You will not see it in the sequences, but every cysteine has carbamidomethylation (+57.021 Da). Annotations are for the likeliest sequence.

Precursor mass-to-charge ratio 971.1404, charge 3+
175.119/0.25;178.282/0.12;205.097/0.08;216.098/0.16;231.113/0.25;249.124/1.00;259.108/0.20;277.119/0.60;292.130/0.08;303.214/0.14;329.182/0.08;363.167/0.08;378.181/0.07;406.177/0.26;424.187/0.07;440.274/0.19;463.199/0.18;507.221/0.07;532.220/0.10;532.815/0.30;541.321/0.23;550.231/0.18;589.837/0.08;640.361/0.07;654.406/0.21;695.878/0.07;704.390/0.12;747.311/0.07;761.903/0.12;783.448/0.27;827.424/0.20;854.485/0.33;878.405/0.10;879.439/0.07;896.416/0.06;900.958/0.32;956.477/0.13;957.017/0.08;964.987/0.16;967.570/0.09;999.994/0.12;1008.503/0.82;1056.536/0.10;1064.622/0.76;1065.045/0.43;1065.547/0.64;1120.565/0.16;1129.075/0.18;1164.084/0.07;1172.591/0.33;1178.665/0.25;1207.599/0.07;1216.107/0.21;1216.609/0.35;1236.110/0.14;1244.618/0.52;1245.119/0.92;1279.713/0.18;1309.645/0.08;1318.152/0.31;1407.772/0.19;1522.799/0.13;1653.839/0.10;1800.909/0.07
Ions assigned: 175.119 = y1 | 303.214 = y2 | 440.274 = y3 | 541.321 = y4 | 654.406 = y5 | 783.448 = y6 | 854.485 = y7 | 967.570 = y8 | 1064.622 = y9 | 532.815 = y9^2+ | 1178.665 = y10 | 589.837 = y10^2+ | 1279.713 = y11 | 640.361 = y11^2+ | 1407.772 = y12 | 704.390 = y12^2+ | 1522.799 = y13 | 761.903 = y13^2+ | 1653.839 = y14 | 827.424 = y14^2+ | 1800.909 = y15 | 900.958 = y15^2+ | 964.987 = y16^2+ | 1008.503 = y17^2+ | 1065.045 = y18^2+ | 1129.075 = y19^2+ | 1172.591 = y20^2+ | 1216.107 = y21^2+ | 1244.618 = y22^2+ | 1318.152 = y23^2+ | 277.119 = b2 | 424.187 = b3 | 896.416 = b8 | 695.878 = y12-17^2+ | 956.477 = y16-17^2+ | 999.994 = y17-17^2+ | 1056.536 = y18-17^2+ | 1120.565 = y19-17^2+ | 1164.084 = y20-17^2+ | 1207.599 = y21-17^2+ | 1236.110 = y22-17^2+ | 1309.645 = y23-17^2+ | 259.108 = b2-18 | 406.177 = b3-18 | 463.199 = b4-18 | 550.231 = b5-18 | 878.405 = b8-18 | 249.124 = a2 | 205.097 = internal FG | 216.098 = internal SQ | 292.130 = internal FGS | 329.182 = internal SQL | 363.167 = internal SQF | 1065.547 = y18^2+ isotope | 1216.609 = y21^2+ isotope | 1245.119 = y22^2+ isotope
Peptide: EFFGSSQLSQFMDQTNPLAELTHKR
Confidence: 0.99
Elemental formula: C128H195N35O41S | Calculated mass: 2910.3970 Da | Share of listed intensity explained: 94% | Cleavages seen: 23 of 24 | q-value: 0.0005 | Measured neutral mass: 2910.399 Da | Residues the ladder does not order: E1-F2

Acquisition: Sample details: organism: Bacillus subtilis; material: purified RNA polymerase complex; genotype: RNAP from helD and rpoE (delta) deletion strain; treatment: none (RNAP alone); extract: SEC-enriched crosslinked peptides; fraction: SEC fraction 5. The digest was prepared with trypsin. What were the spectra measured on? Orbitrap Fusion Lumos.